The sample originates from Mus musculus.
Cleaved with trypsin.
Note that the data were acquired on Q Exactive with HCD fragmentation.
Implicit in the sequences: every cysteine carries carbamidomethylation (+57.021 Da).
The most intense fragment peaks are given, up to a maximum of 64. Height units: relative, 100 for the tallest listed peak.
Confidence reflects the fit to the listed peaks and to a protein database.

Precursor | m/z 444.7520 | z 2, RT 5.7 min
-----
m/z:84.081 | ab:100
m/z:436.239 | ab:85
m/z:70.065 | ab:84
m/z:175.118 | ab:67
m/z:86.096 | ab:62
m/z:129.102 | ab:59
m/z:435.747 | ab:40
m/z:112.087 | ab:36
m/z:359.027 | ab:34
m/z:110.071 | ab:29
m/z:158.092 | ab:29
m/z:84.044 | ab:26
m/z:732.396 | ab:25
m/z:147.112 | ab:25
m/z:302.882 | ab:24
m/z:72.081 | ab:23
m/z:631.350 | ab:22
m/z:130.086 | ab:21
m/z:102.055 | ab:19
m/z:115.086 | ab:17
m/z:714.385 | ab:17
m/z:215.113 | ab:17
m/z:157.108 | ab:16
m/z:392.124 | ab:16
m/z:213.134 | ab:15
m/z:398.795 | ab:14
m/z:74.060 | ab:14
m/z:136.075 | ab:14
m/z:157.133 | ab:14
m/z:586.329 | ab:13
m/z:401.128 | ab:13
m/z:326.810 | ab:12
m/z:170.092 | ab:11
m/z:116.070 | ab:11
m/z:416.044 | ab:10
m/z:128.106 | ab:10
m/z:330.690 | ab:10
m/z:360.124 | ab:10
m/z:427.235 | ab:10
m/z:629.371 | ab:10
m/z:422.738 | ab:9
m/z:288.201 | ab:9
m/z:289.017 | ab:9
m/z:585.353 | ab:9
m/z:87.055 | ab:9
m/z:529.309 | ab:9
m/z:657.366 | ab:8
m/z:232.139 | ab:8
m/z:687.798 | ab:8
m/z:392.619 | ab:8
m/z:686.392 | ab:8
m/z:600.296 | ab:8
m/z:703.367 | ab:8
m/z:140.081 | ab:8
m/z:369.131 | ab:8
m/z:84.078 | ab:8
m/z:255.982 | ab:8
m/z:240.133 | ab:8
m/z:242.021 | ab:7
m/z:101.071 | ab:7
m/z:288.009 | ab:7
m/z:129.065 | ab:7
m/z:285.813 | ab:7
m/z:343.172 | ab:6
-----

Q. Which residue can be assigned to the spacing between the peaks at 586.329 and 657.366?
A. Between the peaks lies a gap of 71.037, matching alanine (A), for which the residue mass is 71.037.

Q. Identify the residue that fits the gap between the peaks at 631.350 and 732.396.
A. The residue matching the gap of 101.046 is threonine (T), residue mass 101.048.

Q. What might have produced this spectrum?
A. RTSLAGAGR [0.99]

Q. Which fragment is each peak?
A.
74.060  imm(T)
86.096  imm(L/I)
112.087  imm(R-NH3)
157.108  y1-H2O
158.092  y1-NH3
175.118  y1
215.113  y2-NH3
232.139  y2
343.172  y4-NH3
435.747  parent-H2O²⁺
436.239  parent-NH3²⁺
529.309  b5
586.329  b6
629.371  a7
631.350  y7
657.366  b7
686.392  a8
714.385  b8
732.396  y8

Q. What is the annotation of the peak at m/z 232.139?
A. m/z 232.139 corresponds to y2, i.e. the last 2 residues (GR), charge 1+.

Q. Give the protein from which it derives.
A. Myosin-binding protein C, cardiac-type (Mybpc3, O70468), residues 271 to 279.

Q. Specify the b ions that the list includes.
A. b5, b6, b7 and b8.